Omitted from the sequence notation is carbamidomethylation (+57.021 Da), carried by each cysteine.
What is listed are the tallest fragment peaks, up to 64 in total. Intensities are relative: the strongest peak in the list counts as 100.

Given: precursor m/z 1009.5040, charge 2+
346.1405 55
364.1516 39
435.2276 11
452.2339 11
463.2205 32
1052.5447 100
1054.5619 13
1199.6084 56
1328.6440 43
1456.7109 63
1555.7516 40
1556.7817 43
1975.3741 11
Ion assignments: y(8) 1052.5447 | y(9) 1199.6084 | y(10) 1328.6440 | y(11) 1456.7109 | y(12) 1555.7516 | b(3) 364.1516 | b(4) 463.2205 | b(3)-H2O 346.1405
Rank 1: FSEVVQEFPEVIEFYR, probability 90%
Mods: none
Elemental formula: C96H136N20O28
Calculated mass: 2016.9833 Da
Precursor mass error: +5.0 ppm
Explained intensity: 83%
Bonds covered: 6 of 15
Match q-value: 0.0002
From protein: Transcriptional regulator, AsnC family (BruAb1_0880, Q57DN8)
Residues: 82-97
Order not fixed by the main ion series: F1-E3, P9-R16

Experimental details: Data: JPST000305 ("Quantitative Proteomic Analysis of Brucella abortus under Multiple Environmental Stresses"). The biological material was derived from Brucella abortus. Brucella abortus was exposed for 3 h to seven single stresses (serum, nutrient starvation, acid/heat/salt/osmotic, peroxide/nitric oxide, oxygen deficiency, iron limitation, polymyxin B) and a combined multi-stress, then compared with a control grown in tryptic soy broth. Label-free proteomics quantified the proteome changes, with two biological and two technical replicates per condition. Sample conditions: strain: 104-M; material: cells. Proteins were proteolysed with trypsin. Measured on Q Exactive.